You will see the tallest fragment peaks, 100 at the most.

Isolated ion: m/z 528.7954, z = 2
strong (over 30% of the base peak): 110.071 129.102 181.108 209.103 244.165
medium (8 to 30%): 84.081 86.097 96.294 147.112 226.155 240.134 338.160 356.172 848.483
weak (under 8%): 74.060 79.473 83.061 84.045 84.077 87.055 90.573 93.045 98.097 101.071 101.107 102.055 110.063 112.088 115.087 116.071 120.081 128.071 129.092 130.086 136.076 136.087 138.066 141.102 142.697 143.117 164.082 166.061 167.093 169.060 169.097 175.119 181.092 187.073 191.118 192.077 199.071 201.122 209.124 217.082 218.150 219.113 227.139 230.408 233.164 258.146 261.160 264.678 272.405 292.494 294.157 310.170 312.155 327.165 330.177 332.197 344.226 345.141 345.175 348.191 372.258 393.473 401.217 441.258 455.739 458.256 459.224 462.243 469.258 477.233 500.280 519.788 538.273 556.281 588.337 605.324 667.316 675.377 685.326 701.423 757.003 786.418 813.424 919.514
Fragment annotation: immonium E-H2O (84.045) | immonium K-NH3 (84.081) | immonium L/I (86.097) | immonium K (101.107) | immonium E (102.055) | immonium H (110.071) | immonium F (120.081) | y(1)-H2O (129.102) | y(1)-NH3 (130.086) | y(1) (147.112) | a(2) (181.108) | int. AF-CO (191.118) | int. SE-H2O (199.071) | int. IS (201.122) | b(2) (209.103) | int. SE (217.082) | int. AF (219.113) | y(2)-H2O (226.155) | y(2)-NH3 (227.139) | int. FI-CO (233.164) | int. EK-H2O (240.134) | y(2) (244.165) | int. EK (258.146) | int. FI (261.160) | int. SEK-H2O (327.165) | int. AFI (332.197) | b(3)-H2O (338.160) | int. SEK (345.175) | int. FIS (348.191) | b(3) (356.172) | y(3) (372.258) | a(4) (441.258) | b(8)²⁺ (455.739) | b(4) (469.258) | int. FISE (477.233) | precursor-H2O²⁺ (519.788) | b(5)-H2O (538.273) | b(5) (556.281) | y(5) (588.337) | b(6)-H2O (667.316) | b(6) (685.326) | y(6) (701.423) | b(7) (813.424) | y(7) (848.483) | y(8) (919.514)
Candidate sequences:
1) HAFISEKPK, probability 99%
PTMs: none
Monoisotopic mass: 1055.5764 Da
Mass error: -0.1 ppm
Matched intensity: 82%
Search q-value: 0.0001
Source protein: Uncharacterized oxidoreductase YbbO (ybbO, P0AFP4)
Protein positions: 231-239
Taxon: Escherichia coli
Order taken from the database: none

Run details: Sample source (organism): Escherichia coli. The protease used was trypsin. Fragmentation by HCD; spectra measured on Q Exactive.